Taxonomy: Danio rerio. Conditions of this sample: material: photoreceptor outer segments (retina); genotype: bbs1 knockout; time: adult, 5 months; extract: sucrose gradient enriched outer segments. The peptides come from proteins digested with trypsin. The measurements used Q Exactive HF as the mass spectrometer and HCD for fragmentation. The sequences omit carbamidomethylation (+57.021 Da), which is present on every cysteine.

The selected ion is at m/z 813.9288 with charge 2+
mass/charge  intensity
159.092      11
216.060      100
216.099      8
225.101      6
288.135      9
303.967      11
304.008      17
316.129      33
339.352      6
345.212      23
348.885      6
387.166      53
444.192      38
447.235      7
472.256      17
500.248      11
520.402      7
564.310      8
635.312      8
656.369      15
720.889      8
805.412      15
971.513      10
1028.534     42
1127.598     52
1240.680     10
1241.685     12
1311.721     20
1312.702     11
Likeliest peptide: WEAIVGSTHSLTPTK (0.99)
PTMs: none | Molecular formula: C73H115N19O23 | Error: +1.1 ppm | Share of listed intensity explained: 61% | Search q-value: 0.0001 | Neutral mass: 1625.843 Da | Residues the ladder does not order: S7-T12, P13-K15
Annotated peaks: 159.092 is imm W, 288.135 is a2, 316.129 is b2, 345.212 is y3, 387.166 is b3, 472.256 is a4, 500.248 is b4, 564.310 is y11 2+, 656.369 is y13 2+, 720.889 is y14 2+, 805.412 is prec-NH3 2+, 971.513 is y9, 1028.534 is y10, 1127.598 is y11, 1240.680 is y12, 1241.685 is y12 iso1, 1311.721 is y13